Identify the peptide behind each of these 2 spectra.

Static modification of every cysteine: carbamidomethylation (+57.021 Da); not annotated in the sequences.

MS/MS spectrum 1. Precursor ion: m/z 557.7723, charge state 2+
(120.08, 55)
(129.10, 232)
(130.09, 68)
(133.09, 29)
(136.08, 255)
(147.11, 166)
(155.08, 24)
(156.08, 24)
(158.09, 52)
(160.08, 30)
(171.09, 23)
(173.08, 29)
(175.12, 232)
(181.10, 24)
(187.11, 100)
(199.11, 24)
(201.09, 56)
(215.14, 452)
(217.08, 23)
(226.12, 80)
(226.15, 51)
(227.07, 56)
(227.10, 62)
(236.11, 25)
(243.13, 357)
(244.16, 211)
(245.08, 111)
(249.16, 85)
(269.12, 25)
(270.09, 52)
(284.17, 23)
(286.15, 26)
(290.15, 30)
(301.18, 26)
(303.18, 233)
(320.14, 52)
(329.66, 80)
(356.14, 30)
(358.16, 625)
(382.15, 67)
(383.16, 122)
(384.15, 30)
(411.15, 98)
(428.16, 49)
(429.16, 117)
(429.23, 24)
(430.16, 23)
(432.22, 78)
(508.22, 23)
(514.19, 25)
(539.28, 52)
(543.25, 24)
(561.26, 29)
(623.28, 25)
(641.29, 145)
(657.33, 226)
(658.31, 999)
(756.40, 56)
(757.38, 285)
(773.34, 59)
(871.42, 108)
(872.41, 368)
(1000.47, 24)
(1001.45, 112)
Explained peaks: 658.31 = y5 | 358.16 = b3 | 215.14 = a2 | 872.41 = y7 | 243.13 = b2 | 757.38 = y6 | 303.18 = y2 | 175.12 = y1 | 641.29 = y5-NH3 | 1001.45 = y8 | 245.08 = int(ED) | 329.66 = y5²⁺ | 432.22 = y3 | 227.10 = int(PQ[Deamidated]) | 227.07 = int(ED-H2O) | 158.09 = y1-NH3 | 356.14 = int(PQ[Deamidated]E) | 561.26 = y4 | 286.15 = y2-NH3 | 199.11 = int(PQ[Deamidated]-CO) | 543.25 = y4-H2O | 217.08 = int(ED-CO)
Ranking:
  IEDVPQ[Deamidated]EQR, near certain, 99%

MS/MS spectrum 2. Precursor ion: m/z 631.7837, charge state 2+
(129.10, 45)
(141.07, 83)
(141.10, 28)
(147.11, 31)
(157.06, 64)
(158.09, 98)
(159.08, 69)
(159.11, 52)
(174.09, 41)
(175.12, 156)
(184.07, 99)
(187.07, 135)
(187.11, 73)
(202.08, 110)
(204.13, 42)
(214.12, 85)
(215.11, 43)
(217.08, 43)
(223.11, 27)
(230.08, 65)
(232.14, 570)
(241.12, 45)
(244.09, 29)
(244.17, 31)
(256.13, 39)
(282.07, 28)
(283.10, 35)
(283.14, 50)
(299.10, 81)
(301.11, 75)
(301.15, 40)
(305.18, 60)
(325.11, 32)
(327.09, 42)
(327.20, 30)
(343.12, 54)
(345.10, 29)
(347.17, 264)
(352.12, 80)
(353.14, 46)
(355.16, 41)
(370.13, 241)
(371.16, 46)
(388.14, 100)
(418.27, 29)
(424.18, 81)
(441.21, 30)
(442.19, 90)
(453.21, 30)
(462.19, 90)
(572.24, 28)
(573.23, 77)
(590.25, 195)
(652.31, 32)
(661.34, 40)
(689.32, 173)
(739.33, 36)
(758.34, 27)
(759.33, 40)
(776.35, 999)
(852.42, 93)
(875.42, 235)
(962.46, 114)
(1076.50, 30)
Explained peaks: 776.35 = y7 | 232.14 = y2 | 347.17 = y3 | 370.13 = b4-H2O | 875.42 = y8 | 590.25 = y5 | 689.32 = y6 | 175.12 = y1 | 187.07 = b2 | 962.46 = y9 | 202.08 = int(NS) | 388.14 = b4 | 184.07 = int(NS-H2O) | 158.09 = y1-NH3 | 462.19 = y4 | 573.23 = y5-NH3 | 301.11 = b3 | 187.11 = int(SV) | 159.08 = a2 | 230.08 = int(DN) | 159.11 = int(SV-CO) | 283.14 = int(NSV-H2O) | 215.11 = y2-NH3 | 174.09 = int(NS-CO) | 301.15 = int(NSV) | 759.33 = y7-NH3 | 283.10 = b3-H2O | 1076.50 = y10 | 244.09 = int(QD) | 572.24 = y5-H2O | 758.34 = y7-H2O
Ranking:
  ADNSVSVQDDGR, near certain, 99%

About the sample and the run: Cleaved with trypsin. Acquisition details: instrument Q Exactive HF, fragmentation HCD.